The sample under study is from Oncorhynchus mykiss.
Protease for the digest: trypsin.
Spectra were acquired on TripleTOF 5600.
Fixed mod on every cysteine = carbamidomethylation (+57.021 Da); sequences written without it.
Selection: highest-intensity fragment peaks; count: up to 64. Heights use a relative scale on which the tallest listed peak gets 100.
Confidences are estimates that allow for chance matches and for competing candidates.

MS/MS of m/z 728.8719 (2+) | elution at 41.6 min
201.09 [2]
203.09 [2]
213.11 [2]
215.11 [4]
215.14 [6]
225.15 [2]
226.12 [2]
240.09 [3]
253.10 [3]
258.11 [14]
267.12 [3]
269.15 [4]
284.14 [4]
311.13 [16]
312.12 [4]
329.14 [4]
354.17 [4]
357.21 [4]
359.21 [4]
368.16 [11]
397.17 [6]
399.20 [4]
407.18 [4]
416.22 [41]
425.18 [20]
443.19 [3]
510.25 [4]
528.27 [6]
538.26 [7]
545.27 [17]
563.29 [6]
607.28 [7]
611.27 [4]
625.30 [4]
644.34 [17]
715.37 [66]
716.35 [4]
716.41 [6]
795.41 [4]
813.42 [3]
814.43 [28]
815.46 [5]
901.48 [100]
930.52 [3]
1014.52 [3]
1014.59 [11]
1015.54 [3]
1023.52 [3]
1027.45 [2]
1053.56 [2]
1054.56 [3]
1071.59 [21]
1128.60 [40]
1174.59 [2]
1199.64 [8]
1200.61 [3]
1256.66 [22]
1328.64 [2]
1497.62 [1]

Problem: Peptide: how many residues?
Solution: A total of 16 residues.

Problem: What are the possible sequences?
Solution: EAGAGGLSVAVEGPSR
Conf.: firm

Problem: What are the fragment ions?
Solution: 901.48 is y9, 715.37 is y7, 416.22 is y4, 1128.60 is y12, 814.43 is y8, 1256.66 is y14, 1071.59 is y11, 425.18 is b6-H2O, 644.34 is y6, 545.27 is y5, 311.13 is b4-H2O, 258.11 is b3, 368.16 is b5-H2O, 1199.64 is y13, 538.26 is b7-H2O, 795.41 is b10-H2O, 329.14 is b4, 357.21 is int(GLSV), 399.20 is y4-NH3, 625.30 is b8-H2O, 443.19 is b6, 1054.56 is y11-NH3, 240.09 is b3-H2O, 813.42 is b10, 1023.52 is b12-H2O, 1053.56 is y11-H2O

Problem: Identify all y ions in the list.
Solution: y4, y5, y6, y7, y8, y9, y11, y12, y13 and y14.

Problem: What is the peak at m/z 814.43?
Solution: mz=814.43; ion=y8; description=the last 8 residues (VAVEGPSR), charge 1+

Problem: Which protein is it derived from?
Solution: Filamin B, like (A0A8C7NL54), residues 2239 to 2254; the same sequence is also encoded elsewhere (other genes: 10).